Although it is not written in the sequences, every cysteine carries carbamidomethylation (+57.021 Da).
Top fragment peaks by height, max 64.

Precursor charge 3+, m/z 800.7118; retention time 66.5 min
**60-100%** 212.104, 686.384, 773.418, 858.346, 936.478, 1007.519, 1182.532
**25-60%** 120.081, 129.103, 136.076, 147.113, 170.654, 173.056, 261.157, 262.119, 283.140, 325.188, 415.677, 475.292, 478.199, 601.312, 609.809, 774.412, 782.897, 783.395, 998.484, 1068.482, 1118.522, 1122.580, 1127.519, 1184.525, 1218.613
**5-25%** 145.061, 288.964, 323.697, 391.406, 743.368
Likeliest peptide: DGAGQM(ox)FIPLNPNAYSPNTLNK, carrying a sodium ion in place of a proton (+21.982 Da) at an undetermined site
ID confidence: about even
Precursor neutral mass: 2399.114 Da
Annotated peaks: 147.113 (y1 +K); 261.157 (y2 +N); 475.292 (y4 +TL); 686.384 (y6 +PN); 773.418 (y7 +S); 936.478 (y8 +Y); 1007.519 (y9 +A); 1218.613 (y11 +PN); 609.809 (y11(2+)); 858.346 (b8); 1068.482 (b10 +PL); 1182.532 (b11 +N); 129.103 (y1-H2O); 1118.522 (b11-CH4SO); 212.104 (NP internal); 283.140 (PNA internal); 325.188 (PLN internal); 120.081 (Imm-F); 136.076 (Imm-Y)

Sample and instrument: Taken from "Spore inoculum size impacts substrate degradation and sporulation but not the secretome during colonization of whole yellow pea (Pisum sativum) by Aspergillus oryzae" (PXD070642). Species listed for the study: Lathyrus oleraceus and Aspergillus oryzae RIB40. Recorded for this sample: material: aqueous extract of colonized pea; time: 7 days; medium: whole yellow pea (solid-state fermentation). Protease used: trypsin. The mass spectrometer was Orbitrap Exploris 480.